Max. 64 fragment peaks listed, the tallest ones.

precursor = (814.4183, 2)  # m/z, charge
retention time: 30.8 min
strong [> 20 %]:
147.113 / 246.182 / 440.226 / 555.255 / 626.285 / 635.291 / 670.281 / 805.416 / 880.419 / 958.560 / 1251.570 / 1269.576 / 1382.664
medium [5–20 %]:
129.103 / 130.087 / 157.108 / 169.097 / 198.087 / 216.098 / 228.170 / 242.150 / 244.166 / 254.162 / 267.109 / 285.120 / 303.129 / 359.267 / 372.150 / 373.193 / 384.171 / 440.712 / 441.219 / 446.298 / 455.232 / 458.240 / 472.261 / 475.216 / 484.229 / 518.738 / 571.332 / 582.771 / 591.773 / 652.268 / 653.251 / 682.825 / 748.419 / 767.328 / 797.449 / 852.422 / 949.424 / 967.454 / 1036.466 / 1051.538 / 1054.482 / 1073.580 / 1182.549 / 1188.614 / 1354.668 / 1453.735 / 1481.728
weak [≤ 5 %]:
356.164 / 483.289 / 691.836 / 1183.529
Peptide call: RPADDDPISSQSLVK (prob. 99%)
Modified residues: none
Molecular formula: C68H114N20O26
Calculated mass: 1626.8213 Da
Precursor error: +0.5 ppm
Explained intensity: 86%
Bonds covered: 12 of 14
Neutral mass: 1626.822 Da
Stretches of unproven order: R1-P2, A3-D4
Fragment annotation: b6 = 670.281, y9 = 958.560, b8 = 880.419, b12-H2O++ = 626.285, b13 = 1382.664, b12++ = 635.291, y2 = 246.182, parent-H2O++ = 805.416, y1 = 147.113, b5 = 555.255, b12-H2O = 1251.570, b4 = 440.226, b12 = 1269.576, b9 = 967.454, b14 = 1481.728, y4 = 446.298, y1-H2O = 129.103, b9++ = 484.229, b7++ = 384.171, y1-NH3 = 130.087, a13 = 1354.668, b11 = 1182.549, b10 = 1054.482, internal SSQ-H2O = 285.120, y7 = 748.419, y3 = 359.267, a8 = 852.422, b11++ = 591.773, a14 = 1453.735, b6-NH3 = 653.251, b11-H2O++ = 582.771, b2 = 254.162, y10 = 1073.580, y11 = 1188.614, b6-H2O = 652.268, b10-H2O = 1036.466, b13-H2O++ = 682.825, internal SSQ = 303.129, b10-H2O++ = 518.738, internal SQ = 216.098, b8++ = 440.712, b7 = 767.328, internal SQ-H2O = 198.087, internal PA = 169.097, y2-H2O = 228.170, b13++ = 691.836

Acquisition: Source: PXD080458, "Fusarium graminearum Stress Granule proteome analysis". The origin of the sample is Fusarium graminearum. Conditions of this sample: extract: stress granule-enriched fraction. The protease here was trypsin. Source instrument: Q Exactive.